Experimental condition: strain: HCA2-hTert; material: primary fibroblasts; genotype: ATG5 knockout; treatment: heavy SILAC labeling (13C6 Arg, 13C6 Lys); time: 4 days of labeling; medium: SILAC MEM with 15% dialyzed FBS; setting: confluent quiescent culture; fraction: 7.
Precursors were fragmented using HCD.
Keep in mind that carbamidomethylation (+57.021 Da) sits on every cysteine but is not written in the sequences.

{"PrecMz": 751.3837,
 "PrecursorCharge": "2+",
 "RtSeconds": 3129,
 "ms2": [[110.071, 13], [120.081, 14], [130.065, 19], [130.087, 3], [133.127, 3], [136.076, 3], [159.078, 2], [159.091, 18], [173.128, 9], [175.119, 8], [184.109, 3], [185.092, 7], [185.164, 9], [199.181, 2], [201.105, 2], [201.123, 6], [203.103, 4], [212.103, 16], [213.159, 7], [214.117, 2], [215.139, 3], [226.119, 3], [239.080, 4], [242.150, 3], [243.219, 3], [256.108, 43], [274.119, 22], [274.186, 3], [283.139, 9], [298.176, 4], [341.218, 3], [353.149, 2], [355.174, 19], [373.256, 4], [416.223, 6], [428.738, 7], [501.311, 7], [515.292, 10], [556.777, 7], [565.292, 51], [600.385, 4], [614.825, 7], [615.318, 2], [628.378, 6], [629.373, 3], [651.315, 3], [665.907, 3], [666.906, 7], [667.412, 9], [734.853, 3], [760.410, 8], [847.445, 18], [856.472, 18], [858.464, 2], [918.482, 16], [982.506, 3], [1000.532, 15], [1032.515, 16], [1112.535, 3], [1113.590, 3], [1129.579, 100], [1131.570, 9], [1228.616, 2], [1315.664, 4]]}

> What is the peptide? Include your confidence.
WSVPNASCVQVVR, very high, 99%

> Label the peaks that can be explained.
mz,ion
159.08,int(AS)
159.09,imm(W)
175.12,y1
184.11,int(PN-CO)
212.10,int(PN)
256.11,b2-H2O
274.12,b2
274.19,y2
283.14,int(PNA)
355.17,b3-H2O
373.26,y3
501.31,y4
556.78,y10-NH3(2+)
565.29,y10(2+)
600.39,y5
614.83,y11(2+)
760.41,y6
847.45,y7
918.48,y8
1032.52,y9
1112.54,y10-NH3
1129.58,y10
1315.66,y12

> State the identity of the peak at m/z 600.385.
m/z: 600.385 | Ion: y5 | Description: the last 5 residues (VQVVR), charge 1+